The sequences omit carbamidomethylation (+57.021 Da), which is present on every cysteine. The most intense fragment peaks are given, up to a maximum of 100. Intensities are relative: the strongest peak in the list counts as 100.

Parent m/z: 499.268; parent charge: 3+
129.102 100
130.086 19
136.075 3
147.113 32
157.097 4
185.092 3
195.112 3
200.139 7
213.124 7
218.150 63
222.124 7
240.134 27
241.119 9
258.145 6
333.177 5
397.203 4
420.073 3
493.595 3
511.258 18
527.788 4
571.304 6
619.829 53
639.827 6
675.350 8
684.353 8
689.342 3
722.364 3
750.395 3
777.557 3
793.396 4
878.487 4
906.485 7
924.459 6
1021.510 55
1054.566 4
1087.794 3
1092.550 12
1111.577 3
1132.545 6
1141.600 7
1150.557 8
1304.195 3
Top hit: KEPSSFRFAIDAK [99%]
Modified residues: none
Monoisotopic mass: 1494.7831 Da
Backbone bonds with an ion: 7 of 12
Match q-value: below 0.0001
Explained peaks:
y1-18	129.102
y2	218.150
y11(2+)	619.829
y1	147.113
b2-18	240.134
y1-17	130.086
b2-17	241.119
y12(2+)	684.353
b12(2+)	675.350
y2-18	200.139
y10	1141.600
y10(2+)	571.304
b11(2+)	639.827
b2	258.145
y3	333.177
y9	1054.566
y9(2+)	527.788
PS-28 internal	157.097
PS internal	185.092
parent-17(3+)	493.595
PSSFRF internal	722.364

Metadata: The analysed material came from Trichoplusia ni. Experimental condition: strain: High Five cells; material: purified recombinant human UBR4/KCMF1/CALM1 complex with copurified insect proteins; extract: HisTrap affinity and size-exclusion purification. Protease for the digest: trypsin. Instrument used: Orbitrap Exploris 480. Fragmentation used: HCD.